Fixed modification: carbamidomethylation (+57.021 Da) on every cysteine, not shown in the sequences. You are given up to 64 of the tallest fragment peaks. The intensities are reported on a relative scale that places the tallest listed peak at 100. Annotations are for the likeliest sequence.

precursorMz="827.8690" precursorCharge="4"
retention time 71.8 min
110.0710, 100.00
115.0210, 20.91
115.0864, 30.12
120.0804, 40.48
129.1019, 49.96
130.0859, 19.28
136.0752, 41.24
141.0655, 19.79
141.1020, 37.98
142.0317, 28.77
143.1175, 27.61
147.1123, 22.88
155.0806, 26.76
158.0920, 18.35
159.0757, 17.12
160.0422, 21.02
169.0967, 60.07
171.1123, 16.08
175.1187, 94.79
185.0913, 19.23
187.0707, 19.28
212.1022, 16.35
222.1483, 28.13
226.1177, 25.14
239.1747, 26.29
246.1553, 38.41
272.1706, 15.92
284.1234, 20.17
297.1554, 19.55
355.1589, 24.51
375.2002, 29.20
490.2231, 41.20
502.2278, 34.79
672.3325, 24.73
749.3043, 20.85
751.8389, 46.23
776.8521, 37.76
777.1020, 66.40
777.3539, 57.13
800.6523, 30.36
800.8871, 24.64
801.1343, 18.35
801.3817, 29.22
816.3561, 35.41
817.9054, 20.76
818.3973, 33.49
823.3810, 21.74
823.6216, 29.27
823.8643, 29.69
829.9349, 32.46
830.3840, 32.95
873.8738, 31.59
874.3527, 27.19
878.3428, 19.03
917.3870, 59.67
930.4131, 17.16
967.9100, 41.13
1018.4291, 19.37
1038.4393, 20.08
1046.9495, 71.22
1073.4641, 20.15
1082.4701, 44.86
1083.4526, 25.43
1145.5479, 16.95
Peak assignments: 175.1187 -> y(1); 246.1553 -> y(2); 375.2002 -> y(3); 490.2231 -> y(4); 749.3043 -> y(7); 878.3428 -> y(8); 751.8389 -> y(13) 2+; 816.3561 -> y(14) 2+; 873.8738 -> y(15) 2+; 917.3870 -> y(16) 2+; 967.9100 -> y(17) 2+; 1018.4291 -> y(18) 2+; 1046.9495 -> y(19) 2+; 1082.4701 -> y(20) 2+; 187.0707 -> b(2); 284.1234 -> b(3); 355.1589 -> b(4); 502.2278 -> b(5); 672.3325 -> b(7); 801.3817 -> b(8); 1145.5479 -> b(12); 158.0920 -> y(1)-NH3; 1038.4393 -> y(19)-NH3 2+; 1073.4641 -> y(20)-H2O 2+; 159.0757 -> a(2); 823.6216 -> prec-NH3 4+; 141.1020 -> int. PA-CO; 143.1175 -> int. GL-CO; 169.0967 -> int. PA; 171.1123 -> int. GL; 120.0804 -> imm(F)
Match: ADPAFGLESSGIAGTTSDEPERIEESGN[+0.9840]DEAR
Conf.: 0.98
Modified residues: deamidation on N28
Chemical formula: C135H210N38O59
Calculated mass: 3307.4600 Da
Matched intensity: 51%
Bonds covered: 20 of 31
Protein match: SWI/SNF complex subunit SMARCC2 (SMARCC2, Q8TAQ2)
Precursor neutral mass: 3307.447 Da

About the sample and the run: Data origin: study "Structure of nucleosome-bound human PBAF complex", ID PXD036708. Source species: Homo sapiens. PBAF (expressed in Expi293F cells) mixed 1:1 with acetylated nucleosome plus ADP-BeF3, cross-linked with DSS, acetone precipitated, reduced, alkylated, trypsin digested, C18 desalted; EASY-nLC, Q Exactive DDA, pLink2 analysis. Experimental condition: strain: Expi293F; material: purified recombinant PBAF complex bound to acetylated nucleosome; treatment: DSS cross-linking with ADP-BeF3. Enzyme used for proteolysis: trypsin. The measurements used Q Exactive as the mass spectrometer and HCD for fragmentation.